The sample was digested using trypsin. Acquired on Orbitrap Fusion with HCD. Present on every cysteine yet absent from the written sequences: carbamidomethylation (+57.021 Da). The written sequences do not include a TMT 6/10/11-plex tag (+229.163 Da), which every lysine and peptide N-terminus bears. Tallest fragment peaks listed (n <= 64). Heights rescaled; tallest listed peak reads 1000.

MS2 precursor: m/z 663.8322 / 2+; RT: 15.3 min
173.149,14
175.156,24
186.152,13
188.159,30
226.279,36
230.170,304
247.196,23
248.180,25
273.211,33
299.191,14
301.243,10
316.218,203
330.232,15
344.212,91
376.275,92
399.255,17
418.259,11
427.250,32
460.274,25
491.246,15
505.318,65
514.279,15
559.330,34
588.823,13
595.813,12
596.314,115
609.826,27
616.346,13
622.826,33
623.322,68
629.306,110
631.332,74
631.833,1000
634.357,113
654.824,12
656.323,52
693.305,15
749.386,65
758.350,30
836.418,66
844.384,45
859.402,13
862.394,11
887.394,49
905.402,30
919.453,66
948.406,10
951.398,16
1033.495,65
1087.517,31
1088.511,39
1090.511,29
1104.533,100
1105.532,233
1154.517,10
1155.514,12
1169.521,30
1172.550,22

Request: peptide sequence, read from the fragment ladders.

For the precursor at m/z 663.8322 in charge state 2+, the neutral mass is 1325.650 Da.

Start at 19.018 (water plus a proton) and follow the y series from the C-terminus:
y1 376.275: +357.257 = K(+229.16)
y2 505.318: +129.043 = E
y3 634.357: +129.039 = E
y4 749.386: +115.029 = D
y5 836.418: +87.032 = S
Gap between the last y ion and the whole peptide (MH+): 490.24 = a gap (could be C(+57.02) + T, or M(+15.99) + N, after taking off the terminal +229.16, in either order)

b series, N-terminal end first, starting from the mass of a proton (1.007):
b1 344.212: +343.205 = N with the terminal +229.16
b2 491.246: +147.034 = M(+15.99)
b4 693.305: +202.059 = a gap (could be A + M, or D + S, in either order)
b6 951.398: +258.093 = maybe E + E
Gap from the last b ion to MH+ - H2O: 357.25 = K(+229.16)

Spectrum assigned to NM(ox)SDEEK (calc. 1325.654 Da).

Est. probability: 0.99
Interpreted peaks: 230.170 intact tag, 316.218 a1, 344.212 b1, 376.275 y1, 427.250 b2-CH4SO, 491.246 b2, 505.318 y2, 514.279 b3-CH4SO, 616.346 y3-H2O, 629.306 b4-CH4SO, 631.833 prec-CH4SO++, 634.357 y3, 654.824 prec-H2O++, 693.305 b4, 749.386 y4, 758.350 b5-CH4SO, 836.418 y5, 887.394 b6-CH4SO, 919.453 y6-CH4SO, 951.398 b6